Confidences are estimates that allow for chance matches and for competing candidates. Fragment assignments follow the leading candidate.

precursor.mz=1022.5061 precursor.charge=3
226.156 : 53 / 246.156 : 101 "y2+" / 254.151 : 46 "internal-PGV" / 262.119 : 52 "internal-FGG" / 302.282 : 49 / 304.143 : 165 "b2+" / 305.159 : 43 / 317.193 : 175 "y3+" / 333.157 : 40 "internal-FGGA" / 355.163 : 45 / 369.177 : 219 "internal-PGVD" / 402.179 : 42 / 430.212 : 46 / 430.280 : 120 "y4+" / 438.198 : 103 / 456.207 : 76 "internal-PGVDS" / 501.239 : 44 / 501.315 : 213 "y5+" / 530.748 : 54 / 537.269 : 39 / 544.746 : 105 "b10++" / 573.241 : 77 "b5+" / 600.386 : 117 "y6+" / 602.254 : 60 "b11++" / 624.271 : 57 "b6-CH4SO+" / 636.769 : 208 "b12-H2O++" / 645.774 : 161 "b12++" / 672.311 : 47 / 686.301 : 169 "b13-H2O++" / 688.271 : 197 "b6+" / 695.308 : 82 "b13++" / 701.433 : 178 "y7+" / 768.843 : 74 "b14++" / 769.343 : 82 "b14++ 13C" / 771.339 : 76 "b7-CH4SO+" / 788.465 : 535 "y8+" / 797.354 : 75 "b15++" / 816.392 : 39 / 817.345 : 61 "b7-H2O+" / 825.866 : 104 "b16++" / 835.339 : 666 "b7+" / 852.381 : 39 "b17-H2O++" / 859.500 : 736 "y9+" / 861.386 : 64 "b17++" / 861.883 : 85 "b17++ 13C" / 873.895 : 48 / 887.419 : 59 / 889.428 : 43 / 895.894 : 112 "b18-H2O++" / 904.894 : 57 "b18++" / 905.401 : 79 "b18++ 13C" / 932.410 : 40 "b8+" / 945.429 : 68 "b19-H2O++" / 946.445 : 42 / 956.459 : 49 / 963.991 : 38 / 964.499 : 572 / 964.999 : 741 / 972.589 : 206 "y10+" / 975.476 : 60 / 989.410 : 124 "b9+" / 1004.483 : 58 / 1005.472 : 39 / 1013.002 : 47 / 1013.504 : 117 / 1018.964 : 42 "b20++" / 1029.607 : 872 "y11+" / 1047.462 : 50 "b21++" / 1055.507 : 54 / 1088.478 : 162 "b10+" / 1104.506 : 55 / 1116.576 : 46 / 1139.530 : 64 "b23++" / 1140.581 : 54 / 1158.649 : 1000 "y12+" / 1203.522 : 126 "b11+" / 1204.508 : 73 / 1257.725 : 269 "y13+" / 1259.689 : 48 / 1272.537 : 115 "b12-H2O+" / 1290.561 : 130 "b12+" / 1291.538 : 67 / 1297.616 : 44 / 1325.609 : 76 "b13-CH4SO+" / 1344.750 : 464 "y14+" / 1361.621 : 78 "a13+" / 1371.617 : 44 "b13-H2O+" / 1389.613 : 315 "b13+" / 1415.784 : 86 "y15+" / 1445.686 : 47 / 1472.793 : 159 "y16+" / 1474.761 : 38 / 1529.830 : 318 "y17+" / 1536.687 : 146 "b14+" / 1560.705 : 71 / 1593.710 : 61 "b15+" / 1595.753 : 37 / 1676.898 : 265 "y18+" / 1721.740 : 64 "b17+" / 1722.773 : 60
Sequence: RM[+15.9949]PGDDFPGVDSVFGGASVEGLASTVALAAR (confident, 99%)
Mods: oxidation on M2; Calculated mass: 3064.4924 Da; Mass error: +1.3 ppm; Explained intensity: 77%; Bonds covered: 26 of 30; Protein: fructokinase (Esi_0087_0031, D7G853); Location: 162-192; Organism: Ectocarpus siliculosus; Neutral mass: 3064.496 Da; Stretches of unproven order: R1-M2, P3-D5, A30-R31

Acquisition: The sample comes from Ectocarpus siliculosus. Conditions of this sample: strain: Ec32; material: histones from isolated nuclei; extract: acid-extracted histones, SDS-PAGE gel band, protease digest. Proteins were digested with trypsin. Spectra were recorded on Q Exactive HF-X using HCD fragmentation.